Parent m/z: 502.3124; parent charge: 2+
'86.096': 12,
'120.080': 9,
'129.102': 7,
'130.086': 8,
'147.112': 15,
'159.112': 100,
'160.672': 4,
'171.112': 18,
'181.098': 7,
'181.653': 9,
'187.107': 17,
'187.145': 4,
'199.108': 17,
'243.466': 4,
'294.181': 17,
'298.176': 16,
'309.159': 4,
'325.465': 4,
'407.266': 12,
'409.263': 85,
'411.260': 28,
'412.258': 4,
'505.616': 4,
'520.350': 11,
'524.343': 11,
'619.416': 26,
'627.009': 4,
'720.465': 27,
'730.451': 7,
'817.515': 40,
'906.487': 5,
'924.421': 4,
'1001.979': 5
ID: SVPTVIIFK (prob. 99%)
Modifications: none
Theoretical neutral mass: 1002.6114 Da
Bond coverage: 7 of 8
Peak labels: 159.112 (a2); 409.263 (y7++); 817.515 (y7); 411.260 (int(PTVI)); 720.465 (y6); 619.416 (y5); 171.112 (int(PT-CO)); 199.108 (int(PT)); 187.107 (b2); 294.181 (y2); 298.176 (int(VPT)); 147.112 (y1); 86.096 (L/I immonium); 407.266 (y3); 524.343 (int(PTVII)); 520.350 (y4); 120.080 (F immonium); 130.086 (y1-NH3); 129.102 (y1-H2O); 181.098 (int(PT-H2O))

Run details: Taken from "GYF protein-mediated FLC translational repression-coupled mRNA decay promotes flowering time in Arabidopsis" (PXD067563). Source organism: Arabidopsis thaliana. Sample conditions: material: seedlings; time: 1 week old; genotype: wild type; treatment: GFP-Trap pull-down; extract: GFP-Trap immunoprecipitate, on-bead digest. Enzymatic digestion was performed using trypsin. The measurements used Orbitrap Eclipse as the mass spectrometer and HCD for fragmentation.